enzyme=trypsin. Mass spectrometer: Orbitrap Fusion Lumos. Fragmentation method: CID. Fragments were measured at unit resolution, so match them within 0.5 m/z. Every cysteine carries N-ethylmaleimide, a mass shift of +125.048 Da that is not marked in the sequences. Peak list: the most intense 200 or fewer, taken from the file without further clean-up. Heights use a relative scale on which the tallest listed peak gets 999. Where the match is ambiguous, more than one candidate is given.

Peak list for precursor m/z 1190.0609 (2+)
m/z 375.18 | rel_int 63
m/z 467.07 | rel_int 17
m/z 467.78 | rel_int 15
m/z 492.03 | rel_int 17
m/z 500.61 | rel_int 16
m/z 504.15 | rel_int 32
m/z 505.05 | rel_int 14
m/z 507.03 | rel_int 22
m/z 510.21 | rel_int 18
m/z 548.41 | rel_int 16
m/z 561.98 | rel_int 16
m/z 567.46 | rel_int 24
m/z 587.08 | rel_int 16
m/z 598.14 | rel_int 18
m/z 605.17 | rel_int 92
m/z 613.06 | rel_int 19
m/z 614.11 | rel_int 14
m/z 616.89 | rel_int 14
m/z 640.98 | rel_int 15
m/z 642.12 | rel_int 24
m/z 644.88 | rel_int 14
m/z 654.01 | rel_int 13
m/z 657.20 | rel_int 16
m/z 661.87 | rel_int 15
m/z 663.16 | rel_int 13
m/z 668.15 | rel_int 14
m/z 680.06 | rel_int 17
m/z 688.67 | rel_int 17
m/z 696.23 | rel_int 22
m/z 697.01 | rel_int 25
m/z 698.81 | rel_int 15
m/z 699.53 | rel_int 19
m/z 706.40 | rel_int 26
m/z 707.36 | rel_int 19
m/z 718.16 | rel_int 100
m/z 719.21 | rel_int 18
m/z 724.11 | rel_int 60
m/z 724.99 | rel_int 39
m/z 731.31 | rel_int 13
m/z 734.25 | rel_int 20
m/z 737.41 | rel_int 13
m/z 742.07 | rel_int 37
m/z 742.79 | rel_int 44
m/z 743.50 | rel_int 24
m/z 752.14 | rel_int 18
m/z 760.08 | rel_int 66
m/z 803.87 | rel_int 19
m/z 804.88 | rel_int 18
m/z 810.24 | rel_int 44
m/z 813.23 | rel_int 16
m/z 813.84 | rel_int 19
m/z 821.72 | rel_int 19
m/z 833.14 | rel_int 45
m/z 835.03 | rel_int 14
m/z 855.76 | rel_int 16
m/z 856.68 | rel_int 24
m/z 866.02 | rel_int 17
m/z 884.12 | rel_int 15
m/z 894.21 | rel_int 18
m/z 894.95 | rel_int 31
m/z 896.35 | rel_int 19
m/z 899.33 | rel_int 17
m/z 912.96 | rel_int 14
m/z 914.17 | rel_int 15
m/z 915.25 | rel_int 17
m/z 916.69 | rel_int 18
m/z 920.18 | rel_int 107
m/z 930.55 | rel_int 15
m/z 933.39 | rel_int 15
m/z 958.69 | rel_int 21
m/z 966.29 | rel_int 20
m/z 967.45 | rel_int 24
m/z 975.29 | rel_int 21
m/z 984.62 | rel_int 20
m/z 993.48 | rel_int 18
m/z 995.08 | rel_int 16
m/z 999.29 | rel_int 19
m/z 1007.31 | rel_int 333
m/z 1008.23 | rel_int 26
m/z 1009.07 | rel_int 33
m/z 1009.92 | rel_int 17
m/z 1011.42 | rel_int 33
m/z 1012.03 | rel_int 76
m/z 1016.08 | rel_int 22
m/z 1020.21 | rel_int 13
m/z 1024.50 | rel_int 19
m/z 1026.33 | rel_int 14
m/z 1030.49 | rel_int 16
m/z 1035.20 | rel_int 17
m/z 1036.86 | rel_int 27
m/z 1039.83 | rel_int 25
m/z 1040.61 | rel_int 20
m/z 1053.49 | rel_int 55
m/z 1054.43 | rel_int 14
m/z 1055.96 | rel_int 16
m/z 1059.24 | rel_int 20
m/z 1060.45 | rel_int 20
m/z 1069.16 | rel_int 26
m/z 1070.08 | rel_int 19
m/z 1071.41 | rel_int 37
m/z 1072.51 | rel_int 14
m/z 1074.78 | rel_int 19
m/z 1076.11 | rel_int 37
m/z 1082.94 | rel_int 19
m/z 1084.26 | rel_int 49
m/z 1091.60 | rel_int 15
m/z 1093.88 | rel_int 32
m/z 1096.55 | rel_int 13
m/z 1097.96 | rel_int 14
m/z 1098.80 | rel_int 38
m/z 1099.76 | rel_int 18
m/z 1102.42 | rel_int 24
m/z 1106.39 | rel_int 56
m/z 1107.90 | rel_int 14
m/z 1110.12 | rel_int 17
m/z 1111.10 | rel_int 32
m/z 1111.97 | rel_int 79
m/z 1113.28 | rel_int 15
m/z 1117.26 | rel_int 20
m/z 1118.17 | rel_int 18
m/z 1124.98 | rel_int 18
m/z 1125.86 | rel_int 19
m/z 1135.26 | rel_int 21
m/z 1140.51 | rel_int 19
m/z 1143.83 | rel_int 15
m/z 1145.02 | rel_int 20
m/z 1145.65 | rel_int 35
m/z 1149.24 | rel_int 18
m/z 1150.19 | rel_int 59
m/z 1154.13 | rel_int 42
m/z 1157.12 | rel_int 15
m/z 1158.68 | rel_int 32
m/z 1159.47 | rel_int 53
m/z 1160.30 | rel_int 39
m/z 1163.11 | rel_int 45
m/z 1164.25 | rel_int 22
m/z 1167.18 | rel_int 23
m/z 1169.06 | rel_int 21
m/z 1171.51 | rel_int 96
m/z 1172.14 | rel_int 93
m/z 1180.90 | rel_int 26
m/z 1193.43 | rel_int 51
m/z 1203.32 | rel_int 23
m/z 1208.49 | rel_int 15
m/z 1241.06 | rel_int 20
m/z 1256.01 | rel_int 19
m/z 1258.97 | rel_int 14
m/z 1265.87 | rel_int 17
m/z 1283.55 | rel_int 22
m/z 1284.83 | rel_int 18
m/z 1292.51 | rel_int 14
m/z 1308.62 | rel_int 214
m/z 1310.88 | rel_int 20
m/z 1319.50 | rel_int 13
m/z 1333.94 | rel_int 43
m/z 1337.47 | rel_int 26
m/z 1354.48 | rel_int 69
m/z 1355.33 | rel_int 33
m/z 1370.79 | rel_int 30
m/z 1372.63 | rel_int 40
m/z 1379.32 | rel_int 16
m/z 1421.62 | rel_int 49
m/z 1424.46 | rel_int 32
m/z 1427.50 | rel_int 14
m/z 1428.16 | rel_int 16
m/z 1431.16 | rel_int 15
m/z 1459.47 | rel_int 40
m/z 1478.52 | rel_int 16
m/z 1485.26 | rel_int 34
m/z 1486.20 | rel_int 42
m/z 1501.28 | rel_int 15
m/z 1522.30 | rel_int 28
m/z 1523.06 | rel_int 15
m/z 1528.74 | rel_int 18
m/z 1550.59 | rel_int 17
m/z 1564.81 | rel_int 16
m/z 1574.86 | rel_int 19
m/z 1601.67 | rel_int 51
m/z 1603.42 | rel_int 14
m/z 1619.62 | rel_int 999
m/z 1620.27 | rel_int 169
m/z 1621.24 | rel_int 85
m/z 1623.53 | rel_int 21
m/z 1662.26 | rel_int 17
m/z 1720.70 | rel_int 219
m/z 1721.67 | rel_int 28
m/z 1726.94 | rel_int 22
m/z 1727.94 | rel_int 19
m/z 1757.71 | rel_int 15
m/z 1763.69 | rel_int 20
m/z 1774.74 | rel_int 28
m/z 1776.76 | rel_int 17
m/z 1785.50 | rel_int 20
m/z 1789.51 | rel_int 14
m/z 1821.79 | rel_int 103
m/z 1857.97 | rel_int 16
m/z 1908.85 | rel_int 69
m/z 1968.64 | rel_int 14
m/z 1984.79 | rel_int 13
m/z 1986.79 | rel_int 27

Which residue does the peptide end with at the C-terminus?
It is arginine (R).

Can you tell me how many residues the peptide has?
23 residues long.

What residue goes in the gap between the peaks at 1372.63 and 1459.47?
A gap of 86.84 fits serine (S), residue mass 87.03.

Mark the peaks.
375.18 → y3
504.15 → y4
605.17 → y5
718.16 → y6
833.14 → y7
920.18 → y8
1007.31 → y9
1106.39 → y10
1193.43 → y11
1308.62 → y12
1421.62 → y13
1619.62 → y15
1720.70 → y16
1821.79 → y17
1908.85 → y18
760.08 → b8
1071.41 → b11
1372.63 → b14
1459.47 → b15
1774.74 → b18
1601.67 → y15-H2O
642.12 → b7-NH3
1053.49 → b11-H2O
1354.48 → b14-H2O
1986.79 → b20-H2O
505.05 → y4 M+1
719.21 → y6 M+1
1008.23 → y9 M+1
1072.51 → b11 M+1
1355.33 → b14-H2O M+1
1721.67 → y16 M+1

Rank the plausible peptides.
GVAENSTTPTLDSVSSDLTEEAR - very high

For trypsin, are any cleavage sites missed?
None were missed.

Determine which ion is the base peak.
The peak at m/z 1619.62 is assigned to y15, which represents the last 15 residues (PTLDSVSSDLTEEAR), charge 1+.

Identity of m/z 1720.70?
What appears at m/z 1720.70 is y16, namely the last 16 residues (TPTLDSVSSDLTEEAR), charge 1+.

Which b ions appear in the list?
b8, b11, b14, b15 and b18.